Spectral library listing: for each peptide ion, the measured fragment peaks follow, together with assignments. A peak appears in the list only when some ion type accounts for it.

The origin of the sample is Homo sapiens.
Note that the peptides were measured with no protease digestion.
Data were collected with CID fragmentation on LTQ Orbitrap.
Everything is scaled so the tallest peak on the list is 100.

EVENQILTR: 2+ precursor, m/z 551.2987
175.1185 -- 11 "y1"
276.1657 -- 60 "y2"
340.1494 -- 6 "b3-H2O"
389.2496 -- 100 "y3"
437.2419 -- 8 "y7²⁺"
502.3337 -- 53 "y4"
582.2506 -- 50 "b5-H2O"
630.3924 -- 17 "y5"
695.3347 -- 85 "b6-H2O"
713.3447 -- 6 "b6"
727.4093 -- 6 "y6-NH3"
744.4351 -- 24 "y6"
808.4183 -- 36 "b7-H2O"
826.4292 -- 8 "b7"
873.4771 -- 26 "y7"
909.4654 -- 13 "b8-H2O"
Estimated confidence: 99%